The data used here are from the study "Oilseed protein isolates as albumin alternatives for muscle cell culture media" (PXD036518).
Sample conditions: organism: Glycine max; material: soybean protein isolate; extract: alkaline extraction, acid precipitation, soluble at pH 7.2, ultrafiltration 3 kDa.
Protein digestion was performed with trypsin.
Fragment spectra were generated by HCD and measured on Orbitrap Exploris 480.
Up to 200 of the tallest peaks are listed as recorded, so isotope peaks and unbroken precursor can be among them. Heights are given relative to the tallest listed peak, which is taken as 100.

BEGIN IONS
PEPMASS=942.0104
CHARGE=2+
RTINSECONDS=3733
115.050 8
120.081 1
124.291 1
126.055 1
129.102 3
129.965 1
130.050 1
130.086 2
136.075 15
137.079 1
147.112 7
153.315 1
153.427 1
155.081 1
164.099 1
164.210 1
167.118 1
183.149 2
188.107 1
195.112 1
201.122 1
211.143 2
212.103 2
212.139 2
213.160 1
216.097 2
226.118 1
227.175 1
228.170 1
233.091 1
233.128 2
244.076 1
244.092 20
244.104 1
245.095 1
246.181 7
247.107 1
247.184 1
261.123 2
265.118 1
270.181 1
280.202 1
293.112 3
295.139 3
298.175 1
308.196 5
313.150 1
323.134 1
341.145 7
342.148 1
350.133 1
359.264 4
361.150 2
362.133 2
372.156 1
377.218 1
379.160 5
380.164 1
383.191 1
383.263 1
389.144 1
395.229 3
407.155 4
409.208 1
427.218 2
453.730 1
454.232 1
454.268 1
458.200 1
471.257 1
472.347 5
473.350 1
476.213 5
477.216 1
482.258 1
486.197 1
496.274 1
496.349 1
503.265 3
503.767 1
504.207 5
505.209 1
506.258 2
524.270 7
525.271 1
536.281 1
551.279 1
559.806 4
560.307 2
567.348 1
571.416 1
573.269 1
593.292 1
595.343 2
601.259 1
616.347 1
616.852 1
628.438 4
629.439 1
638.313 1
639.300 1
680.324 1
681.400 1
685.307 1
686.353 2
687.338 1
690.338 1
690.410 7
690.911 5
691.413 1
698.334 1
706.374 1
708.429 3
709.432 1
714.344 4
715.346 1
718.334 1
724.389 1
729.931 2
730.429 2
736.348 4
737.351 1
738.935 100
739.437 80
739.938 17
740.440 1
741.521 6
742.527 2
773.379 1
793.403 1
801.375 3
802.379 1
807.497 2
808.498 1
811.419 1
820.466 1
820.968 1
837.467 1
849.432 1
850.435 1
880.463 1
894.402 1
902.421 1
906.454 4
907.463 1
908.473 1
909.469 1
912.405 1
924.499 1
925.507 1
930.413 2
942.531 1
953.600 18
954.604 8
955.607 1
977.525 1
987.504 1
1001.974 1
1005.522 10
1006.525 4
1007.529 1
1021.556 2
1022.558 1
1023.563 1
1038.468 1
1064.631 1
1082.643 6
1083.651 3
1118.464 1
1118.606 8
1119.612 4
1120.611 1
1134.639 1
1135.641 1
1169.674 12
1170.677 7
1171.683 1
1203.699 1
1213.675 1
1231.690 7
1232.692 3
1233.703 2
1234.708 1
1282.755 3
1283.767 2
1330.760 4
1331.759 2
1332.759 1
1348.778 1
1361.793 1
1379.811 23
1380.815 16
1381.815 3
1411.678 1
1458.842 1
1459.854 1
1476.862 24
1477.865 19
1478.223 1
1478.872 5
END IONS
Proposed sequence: GGEYPPLSEPDIGVLLVK
Reliability: almost certain
Elemental formula: C87H139N19O27
Calculated mass: 1882.0088 Da
Observed mass: 1882.006 Da
Specificity: one end was not made by the enzyme
Order not shown by the fragments: P10-D11
Annotation:
147.112	y(1)
246.181	y(2)
359.264	y(3)
472.347	y(4)
571.416	y(5)
628.438	y(6)
741.521	y(7)
953.600	y(9)
1082.643	y(10)
1169.674	y(11)
1282.755	y(12)
1379.811	y(13)
690.410	y(13)++
1476.862	y(14)
738.935	y(14)++
820.466	y(15)++
115.050	b(2)
244.092	b(3)
407.155	b(4)
504.207	b(5)
601.259	b(6)
714.344	b(7)
801.375	b(8)
930.413	b(9)
1411.678	b(14)
129.102	y(1)-H2O
130.086	y(1)-NH3
228.170	y(2)-H2O
1064.631	y(10)-H2O
1361.793	y(13)-H2O
681.400	y(13)-H2O++
1458.842	y(14)-H2O
729.931	y(14)-H2O++
730.429	y(14)-NH3++
389.144	b(4)-H2O
486.197	b(5)-H2O
912.405	b(9)-H2O
216.097	a(3)
379.160	a(4)
476.213	a(5)
573.269	a(6)
686.353	a(7)
773.379	a(8)
902.421	a(9)
167.118	int(PP-CO)
183.149	int(PL-CO)
195.112	int(PP)
201.122	int(LS)
211.143	int(PL)
213.160	int(VL)
227.175	int(LL)
233.128	int(YP-CO)
261.123	int(YP)
265.118	int(EY-CO)
270.181	int(IGV)
293.112	int(EY)
298.175	int(PLS)
308.196	int(PPL)
350.133	int(GEY)
383.191	int(PDIG)
383.263	int(IGVL)
395.229	int(PPLS)
427.218	int(PLSE)
471.257	int(YPPL)
482.258	int(PDIGV)
524.270	int(PPLSE)
595.343	int(PDIGVL)
639.300	int(PLSEPD)
136.075	immonium Y
137.079	immonium Y 13C
245.095	b(3) 13C
247.184	y(2) 13C
380.164	a(4) 13C
473.350	y(4) 13C
477.216	a(5) 13C
505.209	b(5) 13C
525.271	int(PPLSE) 13C
629.439	y(6) 13C
690.911	y(13)++ 13C
691.413	y(13)++ 13C2
715.346	b(7) 13C
739.437	y(14)++ 13C
739.938	y(14)++ 13C2
740.440	y(14)++ 13C3
742.527	y(7) 13C
802.379	b(8) 13C
820.968	y(15)++ 13C
954.604	y(9) 13C
955.607	y(9) 13C2
1083.651	y(10) 13C
1170.677	y(11) 13C
1171.683	y(11) 13C2
1283.767	y(12) 13C
1380.815	y(13) 13C
1381.815	y(13) 13C2
1459.854	y(14)-H2O 13C
1477.865	y(14) 13C
1478.872	y(14) 13C2